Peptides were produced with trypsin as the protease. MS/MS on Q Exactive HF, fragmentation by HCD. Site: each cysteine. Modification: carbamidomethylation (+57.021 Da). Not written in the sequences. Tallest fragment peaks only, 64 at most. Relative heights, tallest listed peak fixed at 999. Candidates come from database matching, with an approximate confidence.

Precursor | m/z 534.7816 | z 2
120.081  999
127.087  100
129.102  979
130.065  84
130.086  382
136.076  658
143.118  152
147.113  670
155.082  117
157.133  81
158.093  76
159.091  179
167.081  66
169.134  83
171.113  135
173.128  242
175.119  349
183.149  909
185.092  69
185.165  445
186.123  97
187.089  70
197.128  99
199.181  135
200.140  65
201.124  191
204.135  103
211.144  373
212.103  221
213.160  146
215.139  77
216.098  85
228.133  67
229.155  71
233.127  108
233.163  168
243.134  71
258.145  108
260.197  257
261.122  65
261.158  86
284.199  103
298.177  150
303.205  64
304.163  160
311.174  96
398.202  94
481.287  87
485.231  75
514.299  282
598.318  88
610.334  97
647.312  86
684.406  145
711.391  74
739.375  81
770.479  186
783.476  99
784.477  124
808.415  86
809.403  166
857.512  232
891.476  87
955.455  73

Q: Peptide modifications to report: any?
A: Reportable modification: yes; oxidation on M3.

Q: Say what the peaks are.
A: immonium F 120.081, y1-H2O 129.102, y1-NH3 130.086, y1 147.113, immonium W 159.091, a2 173.128, b2 201.124, y2 260.197, y7-CH4SO 891.476, y7 955.455

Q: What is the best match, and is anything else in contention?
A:
1) LSM[Oxidation]QWFLK [0.95]
Likely also present: IGIVGLPNVGK (2+, m/z 533.84): b2 171.113, y2 204.135, b3 284.199, y3 303.205, y5 514.299, y7 684.406, y8 783.476